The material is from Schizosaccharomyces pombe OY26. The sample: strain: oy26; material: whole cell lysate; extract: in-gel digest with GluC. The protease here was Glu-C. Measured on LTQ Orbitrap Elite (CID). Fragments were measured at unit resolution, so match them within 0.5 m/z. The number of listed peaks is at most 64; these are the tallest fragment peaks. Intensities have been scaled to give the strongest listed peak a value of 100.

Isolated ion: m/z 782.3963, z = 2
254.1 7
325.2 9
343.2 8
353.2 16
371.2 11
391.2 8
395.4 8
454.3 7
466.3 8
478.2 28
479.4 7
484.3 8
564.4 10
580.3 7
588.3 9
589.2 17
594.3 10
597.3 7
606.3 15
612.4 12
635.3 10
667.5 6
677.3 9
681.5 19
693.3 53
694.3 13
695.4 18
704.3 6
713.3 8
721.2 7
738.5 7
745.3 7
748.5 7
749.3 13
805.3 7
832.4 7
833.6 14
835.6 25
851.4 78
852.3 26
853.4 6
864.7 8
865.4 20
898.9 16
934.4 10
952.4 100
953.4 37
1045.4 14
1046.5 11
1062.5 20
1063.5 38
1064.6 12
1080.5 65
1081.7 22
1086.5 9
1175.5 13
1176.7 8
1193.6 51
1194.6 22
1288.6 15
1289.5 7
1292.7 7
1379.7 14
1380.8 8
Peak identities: 391.2 = y3; 478.2 = y4; 606.3 = y5; 693.3 = y6; 851.4 = y8; 952.4 = y9; 1080.5 = y10; 1193.6 = y11; 597.3 = y11^2; 1292.7 = y12; 1379.7 = y13; 371.2 = b4; 484.3 = b5; 612.4 = b6; 713.3 = b7; 1086.5 = b11; 1288.6 = b13; 589.2 = y5-NH3; 934.4 = y9-H2O; 1062.5 = y10-H2O; 1063.5 = y10-NH3; 1175.5 = y11-H2O; 681.5 = y13-H2O^2; 254.1 = b3-H2O; 353.2 = b4-H2O; 466.3 = b5-H2O; 594.3 = b6-H2O; 695.4 = b7-H2O; 343.2 = a4; 588.3 = y5-H2O or y11-H2O^2; 479.4 = y4 isotope; 694.3 = y6 isotope; 852.3 = y8 isotope; 953.4 = y9 isotope; 1064.6 = y10-NH3 isotope; 1176.7 = y11-H2O isotope; 1194.6 = y11 isotope; 1289.5 = b13 isotope; 1380.8 = y13 isotope
Match: IASVLQTASSQSDKE
Confidence: secure
Chemical formula: C64H110N18O27
Theoretical neutral mass: 1562.7788 Da
Cleavages seen: 11 of 14
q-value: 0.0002
Taxon: Schizosaccharomyces pombe
Residues whose order the peaks leave open: I1-A2, A8-S9, K14-E15